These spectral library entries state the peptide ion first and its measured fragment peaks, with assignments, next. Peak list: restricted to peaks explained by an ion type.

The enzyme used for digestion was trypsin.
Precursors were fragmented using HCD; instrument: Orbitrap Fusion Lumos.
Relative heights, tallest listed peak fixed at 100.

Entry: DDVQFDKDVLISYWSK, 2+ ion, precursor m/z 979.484
120.0812 15 Imm-F
129.1027 52 y1-18
130.0867 20 y1-17
136.0762 50 Imm-Y
147.1133 38 y1
159.0922 100 Imm-W
187.1083 6 internal-DV-28
203.0669 12 a2
215.1033 7 internal-DV
216.1349 18 y2-18
223.1084 9 internal-SY-28
228.1350 33 internal-VQ
231.0619 44 b2
234.1455 99 y2
244.1299 9 internal-DK
248.1402 6 internal-QF-28
251.1035 8 internal-SY
274.1194 8 internal-WS
276.1353 6 internal-QF
302.1356 14 a3
312.1203 5 b3-18
322.1562 7 internal-YW-28
328.1877 14 internal-DVL
330.1306 58 b3
343.1627 5 internal-DVQ
350.1512 7 internal-YW
359.1569 5 internal-DKD
375.2037 7 internal-VQF
391.1630 12 internal-QFD
391.1990 5 internal-FDK
402.2144 5 y3-18
403.1972 6 y3-17
420.2256 74 y3
437.1833 10 internal-SYW
440.1795 4 b4-18
441.2726 5 internal-DVLI
456.2838 6 internal-KDVL
458.1904 25 b4
458.2265 4 internal-DKDV
506.2281 10 internal-FDKD
524.2155 6 internal-SYWS
583.2897 29 y4
605.2581 10 b5
652.3114 5 y5-18
670.3218 74 y5
720.2860 7 b6
783.4066 27 y6
805.9178 4 y13-18^2
806.4151 9 y13-17^2
848.3795 5 b7
896.4913 25 y7
945.3990 10 b8-18
963.4085 40 b8
995.5607 15 y8
1034.4845 7 a9
1045.4597 4 b9-17
1062.4777 38 b9
1110.5870 18 y9
1175.5630 24 b10
1238.6829 11 y10
1288.6406 5 b11
1353.7111 15 y11
1357.6707 5 b12-18
1500.7812 15 y12
Est. probability: 0.99

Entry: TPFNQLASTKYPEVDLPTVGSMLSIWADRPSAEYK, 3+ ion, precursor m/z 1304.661
120.0812 24 Imm-F
129.1027 22 y1-18
136.0761 12 Imm-Y
147.1133 11 y1
171.1134 33 a2
181.0977 23 b2-18
199.1082 43 b2
217.1343 8 internal-PF-28
227.1032 34 internal-PE
243.1095 13 internal-NQ
245.1292 8 internal-PF
280.1665 15 internal-PTV-18
298.1770 10 internal-PTV
310.1770 28 y2
326.1719 26 internal-PEV
328.1667 10 b3-18
346.1771 17 b3
355.1987 11 internal-PTVG
356.1937 10 internal-NQL
359.1724 22 internal-PFN
441.1993 63 internal-PEVD
460.2203 26 b4
487.2316 27 internal-PFNQ
554.2842 28 internal-PEVDL
570.2676 9 b5-18
571.2506 15 b5-17
588.2795 47 b5
600.3159 16 internal-PFNQL
668.3421 8 y11^2
671.3538 13 internal-PFNQLA
673.3701 17 a6
683.3533 16 b6-18
684.3408 15 b6-17
694.3425 25 y6
701.3644 35 b6
739.3724 8 b13^2
754.3905 18 b7-18
755.3783 23 b7-17
772.4009 28 b7
833.4231 14 y7-17
841.4197 10 b8-18
846.4203 20 b15^2
850.4444 83 y7
859.4339 11 b8
902.9613 10 b16^2
905.9476 9 y16^2
942.4723 14 b9-18
955.4806 9 y17^2
960.4825 10 b9
965.4721 21 y8
1036.5096 51 y9
1054.5325 39 y19^2
1088.5762 20 b10
1111.0736 9 y20^2
1205.5677 9 y10-17
1222.5890 100 y10
1233.6299 26 b11-18
1251.6409 51 b11
1331.1689 11 y24^2
1335.6736 35 y11
1422.7058 90 y12
1477.7455 10 b13
1535.7900 49 y13
1666.8304 23 y14
1691.8333 18 b15
1753.8635 25 y15
1804.9185 22 b16
1810.8859 81 y16
1909.9547 17 y17
2011.0012 13 y18
2108.0559 54 y19
Est. probability: 0.99

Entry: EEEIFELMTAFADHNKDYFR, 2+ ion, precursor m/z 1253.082
120.0811 9 Imm-F
136.0759 3 Imm-Y
175.1194 13 y1
215.1394 5 internal-EI-28
231.0980 8 a2
233.1655 4 internal-IF-28
241.0823 30 b2-18
243.1343 9 internal-EI
249.1246 3 internal-FE-28
259.0930 29 b2
261.1602 5 internal-IF
277.1188 23 internal-FE
322.1875 4 y2
370.1252 29 b3-18
388.1357 60 b3
390.2034 19 internal-EIF
473.2235 6 a4
483.2093 17 b4-18
485.2514 50 y3
501.2193 16 b4
503.2879 2 internal-IFEL
519.2456 9 internal-EEIF
600.2787 11 y4
620.2939 5 a5
630.2756 11 b5-18
648.2883 13 b5
728.3743 8 y5
742.8531 3 y12^2
743.3525 4 y12^2+i
749.3380 4 a6
759.3218 7 b6-18
777.3303 17 b6
808.3671 5 y13^2
825.3919 6 y6-17
842.4182 13 y6
864.9120 4 y14^2
890.4177 7 b7
929.4345 2 y15^2
962.4526 7 y7-17
979.4762 100 y7
1002.9695 2 y16^2
1003.4664 4 y16^2+i
1077.4797 4 y8-17
1094.5017 18 y8
1147.5334 2 y9-18
1148.5177 3 y9-17
1165.5394 26 y9
1244.5669 5 precursor-17^2
1294.5905 2 y10-18
1295.5886 5 y10-17
1312.6089 40 y10
1366.6205 4 y11-17
1383.6458 33 y11
1466.6765 5 y12-18
1467.6754 7 y12-17
1484.6935 50 y12
1597.7253 5 y13-18
1598.7184 7 y13-17
1615.7360 41 y13
1710.8101 3 y14-18
1711.7993 4 y14-17
1728.8171 21 y14
1839.8510 4 y15-18
1840.8400 5 y15-17
1857.8639 14 y15
1987.9133 3 y16-17
2004.9280 12 y16
Est. probability: 0.99